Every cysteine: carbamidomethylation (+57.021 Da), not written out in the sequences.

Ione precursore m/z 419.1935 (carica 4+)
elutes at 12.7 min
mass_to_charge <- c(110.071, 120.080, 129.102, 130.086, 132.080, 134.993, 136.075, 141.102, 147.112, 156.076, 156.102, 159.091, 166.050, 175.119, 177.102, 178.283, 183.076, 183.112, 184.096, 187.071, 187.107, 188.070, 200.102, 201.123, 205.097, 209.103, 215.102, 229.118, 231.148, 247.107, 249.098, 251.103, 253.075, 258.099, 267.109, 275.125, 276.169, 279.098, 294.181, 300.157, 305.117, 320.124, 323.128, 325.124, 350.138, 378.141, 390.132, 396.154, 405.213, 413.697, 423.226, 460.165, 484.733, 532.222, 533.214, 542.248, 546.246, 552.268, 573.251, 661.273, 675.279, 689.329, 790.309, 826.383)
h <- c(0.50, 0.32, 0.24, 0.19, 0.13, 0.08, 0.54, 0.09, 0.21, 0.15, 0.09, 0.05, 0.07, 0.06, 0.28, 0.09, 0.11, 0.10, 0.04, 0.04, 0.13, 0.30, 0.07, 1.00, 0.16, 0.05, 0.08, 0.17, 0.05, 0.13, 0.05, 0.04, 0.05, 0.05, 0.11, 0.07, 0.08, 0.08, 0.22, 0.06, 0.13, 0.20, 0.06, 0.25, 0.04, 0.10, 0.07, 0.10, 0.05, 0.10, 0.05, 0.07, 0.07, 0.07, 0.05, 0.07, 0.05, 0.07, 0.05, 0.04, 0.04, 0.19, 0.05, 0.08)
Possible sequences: {"DLAQYDAAHHEEFK": "very strong, 99%"}
Error: -1.9 ppm | Explained intensity: 60% | From protein: Nucleobindin-1 (NUCB1, Q02818) | Position in protein: 164-177 | Species: Homo sapiens | Stretches of unproven order: D1-L2, Q4-Y5
What each peak is:
- a2, 201.123
- imm. Y, 136.075
- imm. H, 110.071
- imm. F, 120.080
- y1-H2O, 129.102
- y2, 294.181
- y1, 147.112
- y5, 689.329
- y1-NH3, 130.086
- b2, 229.118
- int(HE), 267.109
- int(HEE-H2O), 378.141
- y6²⁺, 413.697
- int(HEE), 396.154
- int(YD), 279.098
- y6, 826.383
- y2-H2O, 276.169
- y4, 552.268
- y9²⁺, 542.248
- int(AQ), 200.102
- int(HH), 275.125
- y8²⁺, 484.733
- b3, 300.157
- int(HHEE), 533.214
- int(HE-H2O), 249.098
- y3, 423.226
- y3-H2O, 405.213
- int(AH), 209.103
- int(YD-CO), 251.103
- int(DA), 187.071
- int(YDA), 350.138

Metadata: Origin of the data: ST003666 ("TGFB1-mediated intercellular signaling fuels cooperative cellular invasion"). Organism: Homo sapiens. Sample conditions: material: conditioned medium; strain: follower subpopulation. Enzymatic digestion was performed using trypsin. Measured on Thermo Orbitrap Fusion Lumos Tribrid (HCD).